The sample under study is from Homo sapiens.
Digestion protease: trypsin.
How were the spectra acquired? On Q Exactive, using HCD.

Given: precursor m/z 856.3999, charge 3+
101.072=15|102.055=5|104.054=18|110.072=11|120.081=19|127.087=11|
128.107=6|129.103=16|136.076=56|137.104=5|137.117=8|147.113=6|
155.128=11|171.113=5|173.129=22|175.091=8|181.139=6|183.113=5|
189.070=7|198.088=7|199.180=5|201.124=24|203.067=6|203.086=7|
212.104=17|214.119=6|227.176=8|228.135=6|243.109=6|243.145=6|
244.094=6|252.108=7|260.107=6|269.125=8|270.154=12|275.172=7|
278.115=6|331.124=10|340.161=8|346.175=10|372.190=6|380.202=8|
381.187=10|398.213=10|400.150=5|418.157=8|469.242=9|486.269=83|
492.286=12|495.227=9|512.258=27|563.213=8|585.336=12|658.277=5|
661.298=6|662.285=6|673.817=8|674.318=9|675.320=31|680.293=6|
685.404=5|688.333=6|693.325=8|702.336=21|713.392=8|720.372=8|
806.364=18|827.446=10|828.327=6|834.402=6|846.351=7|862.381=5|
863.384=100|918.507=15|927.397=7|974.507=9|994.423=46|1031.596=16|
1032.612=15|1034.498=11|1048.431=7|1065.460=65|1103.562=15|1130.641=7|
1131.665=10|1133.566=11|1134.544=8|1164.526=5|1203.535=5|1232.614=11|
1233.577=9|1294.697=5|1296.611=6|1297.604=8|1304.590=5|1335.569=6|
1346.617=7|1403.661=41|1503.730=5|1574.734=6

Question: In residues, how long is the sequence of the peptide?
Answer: 23 residues long.

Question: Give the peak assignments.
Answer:
y1+: 155.13
y2+: 270.15
y3+: 398.21
y4+: 512.26
y5+: 675.32
y6+: 806.36
y7+: 863.38
y8+: 994.42
y9+: 1065.46
y10+: 1164.53
b2+: 201.12
b6+: 713.39
b7+: 827.45
b8+: 974.51
b9+: 1103.56
b10+: 1232.61
b12++: 673.82
b13+: 1403.66
b13++: 702.34
y1-H2O+: 137.12
y3-H2O+: 380.20
y3-NH3+: 381.19
y4-NH3+: 495.23
y7-NH3+: 846.35
y9-NH3+: 1048.43
y11-H2O+: 1203.54
b2-H2O+: 183.11
b3-H2O+: 346.18
b13-H2O++: 693.33
a2+: 173.13
a6+: 685.40
internal VA: 171.11
internal AM-CO: 175.09
internal MG: 189.07
internal AM: 203.09
internal GGV: 214.12
internal GVA: 228.14
internal NQ: 243.11
internal QD: 244.09
internal HN: 252.11
internal AMG: 260.11
internal YN: 278.12
imm Q: 101.07
imm E: 102.06
imm M: 104.05
imm H: 110.07
imm F: 120.08
imm Y: 136.08
b12++ isotope: 674.32

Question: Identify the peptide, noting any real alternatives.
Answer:
#1 VTYLVHNFEEGGGVAMGMYNQDK(+8) (0.99)

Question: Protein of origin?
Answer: Isocitrate dehydrogenase [NADP] cytoplasmic (IDH1, O75874), residues 165 to 187.